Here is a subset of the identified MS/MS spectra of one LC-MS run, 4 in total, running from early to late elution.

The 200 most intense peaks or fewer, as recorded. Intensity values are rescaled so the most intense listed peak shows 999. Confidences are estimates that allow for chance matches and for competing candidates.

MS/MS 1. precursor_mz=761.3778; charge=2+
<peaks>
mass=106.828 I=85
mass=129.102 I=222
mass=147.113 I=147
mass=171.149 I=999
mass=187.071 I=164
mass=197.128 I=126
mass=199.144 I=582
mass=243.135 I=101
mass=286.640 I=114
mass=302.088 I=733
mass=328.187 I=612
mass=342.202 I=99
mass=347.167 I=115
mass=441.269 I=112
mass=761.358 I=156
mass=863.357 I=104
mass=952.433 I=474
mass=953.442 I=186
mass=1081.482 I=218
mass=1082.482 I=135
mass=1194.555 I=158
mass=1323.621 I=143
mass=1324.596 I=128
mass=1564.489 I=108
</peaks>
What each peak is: 147.113 -> y1, 952.433 -> y8, 1081.482 -> y9, 1194.555 -> y10, 1323.621 -> y11, 199.144 -> b2, 328.187 -> b3, 441.269 -> b4, 129.102 -> y1-H2O, 171.149 -> a2, 187.071 -> EG internal, 243.135 -> EL internal, 342.202 -> VEL internal, 953.442 -> y8 isotope, 1082.482 -> y9 isotope
Potential peptides:
#1 VVELEGNYNEEVK (fairly confident, 90%)
Mass error: +3.4 ppm | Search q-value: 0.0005 | Residues whose order the peaks leave open: G6-V12

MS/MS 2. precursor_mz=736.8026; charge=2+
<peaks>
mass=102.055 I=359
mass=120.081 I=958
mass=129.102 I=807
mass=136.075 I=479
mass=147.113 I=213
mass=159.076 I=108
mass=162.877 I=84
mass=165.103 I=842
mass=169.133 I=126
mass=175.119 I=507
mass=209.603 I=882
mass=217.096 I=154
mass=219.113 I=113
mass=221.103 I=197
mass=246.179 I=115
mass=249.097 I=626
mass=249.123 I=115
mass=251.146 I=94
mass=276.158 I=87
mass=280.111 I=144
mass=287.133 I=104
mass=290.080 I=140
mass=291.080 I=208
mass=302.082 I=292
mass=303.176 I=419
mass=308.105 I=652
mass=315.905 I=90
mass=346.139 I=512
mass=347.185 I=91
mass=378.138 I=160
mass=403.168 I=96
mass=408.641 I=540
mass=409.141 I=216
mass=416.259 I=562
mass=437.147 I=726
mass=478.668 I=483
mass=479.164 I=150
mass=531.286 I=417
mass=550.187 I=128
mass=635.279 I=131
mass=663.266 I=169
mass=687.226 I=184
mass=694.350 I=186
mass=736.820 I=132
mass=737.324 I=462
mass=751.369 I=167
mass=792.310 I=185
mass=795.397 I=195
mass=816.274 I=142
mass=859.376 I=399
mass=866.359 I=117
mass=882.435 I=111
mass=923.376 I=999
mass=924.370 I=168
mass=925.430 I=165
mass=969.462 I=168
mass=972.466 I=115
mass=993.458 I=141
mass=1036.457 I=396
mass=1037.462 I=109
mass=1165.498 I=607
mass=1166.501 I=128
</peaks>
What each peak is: 147.113 -> y1, 276.158 -> y2, 866.359 -> y7, 923.376 -> y8, 1036.457 -> y9, 1165.498 -> y10, 663.266 -> y11²⁺, 308.105 -> b2, 437.147 -> b3, 129.102 -> y1-H2O, 859.376 -> y8-CH4SO, 280.111 -> a2, 102.055 -> immonium E, 120.081 -> immonium F, 1037.462 -> y9 isotope, 1166.501 -> y10 isotope
Potential peptides:
#1 FC(+57.02)ELGEM(+15.99)ENAEK (confident, 99%)
Mass error: -3.6 ppm | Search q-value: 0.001 | Residues whose order the peaks leave open: E6-A10

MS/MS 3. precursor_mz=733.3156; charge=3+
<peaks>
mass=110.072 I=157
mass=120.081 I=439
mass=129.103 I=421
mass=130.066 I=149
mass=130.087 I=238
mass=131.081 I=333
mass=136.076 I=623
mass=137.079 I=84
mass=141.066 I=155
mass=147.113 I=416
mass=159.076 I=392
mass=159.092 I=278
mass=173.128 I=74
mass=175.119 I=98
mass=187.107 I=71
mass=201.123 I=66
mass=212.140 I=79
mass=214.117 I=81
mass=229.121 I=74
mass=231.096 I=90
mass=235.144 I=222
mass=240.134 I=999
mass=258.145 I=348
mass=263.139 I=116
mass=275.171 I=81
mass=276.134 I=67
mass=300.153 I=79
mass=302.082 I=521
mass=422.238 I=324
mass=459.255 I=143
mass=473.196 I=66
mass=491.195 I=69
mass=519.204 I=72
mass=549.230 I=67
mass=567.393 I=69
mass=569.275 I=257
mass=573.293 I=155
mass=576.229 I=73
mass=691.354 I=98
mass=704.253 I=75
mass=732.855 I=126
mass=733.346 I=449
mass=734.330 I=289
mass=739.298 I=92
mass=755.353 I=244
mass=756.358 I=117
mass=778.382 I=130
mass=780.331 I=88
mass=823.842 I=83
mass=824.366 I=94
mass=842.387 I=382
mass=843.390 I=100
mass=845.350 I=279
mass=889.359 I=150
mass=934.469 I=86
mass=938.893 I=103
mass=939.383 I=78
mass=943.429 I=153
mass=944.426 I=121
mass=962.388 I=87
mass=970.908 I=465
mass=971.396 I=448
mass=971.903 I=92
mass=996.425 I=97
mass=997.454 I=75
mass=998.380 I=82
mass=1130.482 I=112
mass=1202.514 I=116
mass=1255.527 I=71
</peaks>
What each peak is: 147.113 -> y1, 275.171 -> y2, 422.238 -> y3, 569.275 -> y4, 755.353 -> y5, 842.387 -> y6, 943.429 -> y7, 1202.514 -> y10, 780.331 -> y13²⁺, 823.842 -> y14²⁺, 970.908 -> y16²⁺, 159.076 -> b2, 258.145 -> b3, 996.425 -> b9, 962.388 -> b17²⁺, 129.103 -> y1-H2O, 130.087 -> y1-NH3, 691.354 -> y5-CH4SO, 778.382 -> y6-CH4SO, 141.066 -> b2-H2O, 240.134 -> b3-H2O, 131.081 -> a2, 173.128 -> TV-CO internal, 201.123 -> TV internal, 235.144 -> VY-CO internal, 263.139 -> VY internal, 276.134 -> FQ internal, 519.204 -> YMSH internal, 110.072 -> immonium H, 120.081 -> immonium F, 136.076 -> immonium Y, 159.092 -> immonium W, 137.079 -> immonium Y isotope, 756.358 -> y5 isotope, 843.390 -> y6 isotope, 944.426 -> y7 isotope
Potential peptides:
#1 GTVYMSHGYGSDTSWM(+15.99)FQK (confident, 99%)
Mass error: +0.2 ppm | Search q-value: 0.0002 | Residues whose order the peaks leave open: G1-T2, Y4-M5, H7-Y9, G10-D12

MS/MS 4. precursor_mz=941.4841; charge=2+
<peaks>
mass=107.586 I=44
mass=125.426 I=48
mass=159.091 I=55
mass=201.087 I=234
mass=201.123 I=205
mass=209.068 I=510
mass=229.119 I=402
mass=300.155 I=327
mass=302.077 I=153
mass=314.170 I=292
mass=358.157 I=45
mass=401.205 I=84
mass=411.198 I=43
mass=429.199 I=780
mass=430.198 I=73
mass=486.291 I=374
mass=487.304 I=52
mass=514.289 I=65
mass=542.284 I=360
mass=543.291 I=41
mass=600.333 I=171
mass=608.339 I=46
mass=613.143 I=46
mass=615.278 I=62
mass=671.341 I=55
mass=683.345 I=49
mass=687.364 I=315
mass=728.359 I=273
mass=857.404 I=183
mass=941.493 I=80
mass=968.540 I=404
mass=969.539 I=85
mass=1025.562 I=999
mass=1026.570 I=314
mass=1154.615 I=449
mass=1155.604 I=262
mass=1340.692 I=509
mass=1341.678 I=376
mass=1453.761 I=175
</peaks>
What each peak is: 486.291 -> y4, 600.333 -> y5, 687.364 -> y6, 968.540 -> y9, 1025.562 -> y10, 1154.615 -> y11, 1340.692 -> y12, 1453.761 -> y13, 229.119 -> b2, 300.155 -> b3, 429.199 -> b4, 542.284 -> b5, 728.359 -> b6, 857.404 -> b7, 201.123 -> a2, 401.205 -> a4, 514.289 -> a5, 201.087 -> AE internal, 314.170 -> LAE internal, 159.091 -> immonium W, 543.291 -> b5 isotope, 969.539 -> y9 isotope, 1026.570 -> y10 isotope
Potential peptides:
#1 DLAELWEGPALSNPIEK (confident, 99%)
Mass error: +0.9 ppm | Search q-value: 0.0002 | Residues whose order the peaks leave open: D1-L2, P9-L11, P14-K17

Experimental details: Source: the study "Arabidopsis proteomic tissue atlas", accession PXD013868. Species of origin: Arabidopsis thaliana. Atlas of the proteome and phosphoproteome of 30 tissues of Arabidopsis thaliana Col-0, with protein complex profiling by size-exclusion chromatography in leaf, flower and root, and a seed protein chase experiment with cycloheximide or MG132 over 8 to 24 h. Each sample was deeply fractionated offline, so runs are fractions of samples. Sample conditions: strain: Columbia-0; genotype: wild type. Digest: trypsin. Fragmentation by HCD; spectra measured on Q Exactive HF.